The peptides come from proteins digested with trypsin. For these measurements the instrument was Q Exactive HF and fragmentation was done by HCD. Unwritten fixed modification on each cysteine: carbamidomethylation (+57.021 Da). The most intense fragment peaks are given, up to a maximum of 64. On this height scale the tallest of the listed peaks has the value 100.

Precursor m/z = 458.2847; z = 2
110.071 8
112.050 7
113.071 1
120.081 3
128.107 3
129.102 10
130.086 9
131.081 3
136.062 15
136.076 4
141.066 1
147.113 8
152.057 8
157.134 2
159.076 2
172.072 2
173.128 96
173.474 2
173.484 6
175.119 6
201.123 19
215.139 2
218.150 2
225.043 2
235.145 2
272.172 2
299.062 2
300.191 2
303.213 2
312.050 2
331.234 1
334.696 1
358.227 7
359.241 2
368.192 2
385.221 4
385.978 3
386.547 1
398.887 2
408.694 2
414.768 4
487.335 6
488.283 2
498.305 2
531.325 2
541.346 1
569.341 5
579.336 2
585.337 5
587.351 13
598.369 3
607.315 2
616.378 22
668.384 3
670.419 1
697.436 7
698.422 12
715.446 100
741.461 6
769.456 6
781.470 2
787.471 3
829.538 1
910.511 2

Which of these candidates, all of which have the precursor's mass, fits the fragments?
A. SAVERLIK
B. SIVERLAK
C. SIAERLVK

Choice B, SIVERLAK. For the b and y ions, the match counts are 4 for A, 13 for B and 6 for C.

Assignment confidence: firm, 99%
Peak assignments:
147.113	y1
218.150	y2
331.234	y3
487.335	y4
616.378	y5
715.446	y6
358.227	y6++
414.768	y7++
201.123	b2
300.191	b3
585.337	b5
698.422	b6
769.456	b7
129.102	y1-H2O
130.086	y1-NH3
598.369	y5-H2O
697.436	y6-H2O
173.128	a2
741.461	a7
385.221	internal VER
498.305	internal IVER